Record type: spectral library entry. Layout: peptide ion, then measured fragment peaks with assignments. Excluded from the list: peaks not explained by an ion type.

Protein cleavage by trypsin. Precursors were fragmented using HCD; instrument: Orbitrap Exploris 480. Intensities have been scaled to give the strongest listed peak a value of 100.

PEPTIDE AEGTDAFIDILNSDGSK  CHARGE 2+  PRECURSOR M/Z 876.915
'120.0807': 33 = imm(F)
'129.1022': 22 = y1-18
'147.1126': 24 = y1
'173.0918': 23 = a2
'201.0866': 34 = b2
'291.1663': 14 = y3
'456.1691': 19 = b5-18
'474.1790': 16 = b5
'493.2222': 16 = y5
'527.2123': 14 = b6-18
'607.2640': 32 = y6
'674.2804': 16 = b7-18
'692.2844': 16 = b7
'720.3489': 42 = y7
'833.4352': 27 = y8
'948.4612': 90 = y9
'1061.5443': 100 = y10
'1208.6093': 78 = y11
'1279.6506': 31 = y12
'1394.6851': 26 = y13
'1552.7456': 20 = y15
P(correct): 0.99

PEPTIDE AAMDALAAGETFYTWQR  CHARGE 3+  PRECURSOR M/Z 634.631
'102.0548': 30 = imm(E)
'104.0525': 30 = imm(M)
'115.0865': 26 = a2
'120.0807': 100 = imm(F)
'136.0757': 81 = imm(Y)
'143.0814': 19 = b2
'175.1188': 39 = y1
'185.1288': 14 = int AL
'187.0712': 12 = int DA
'256.1654': 11 = int ALA
'300.1560': 12 = int DAL
'318.1121': 13 = int AMD
'489.2590': 28 = y3
'573.2743': 16 = b6
'590.3024': 58 = y4
'644.3080': 13 = b7
'753.3647': 70 = y5
'900.4254': 34 = y6
'1001.4830': 20 = y7
'1169.5316': 11 = y9-18
'1187.5540': 11 = y9
P(correct): 0.99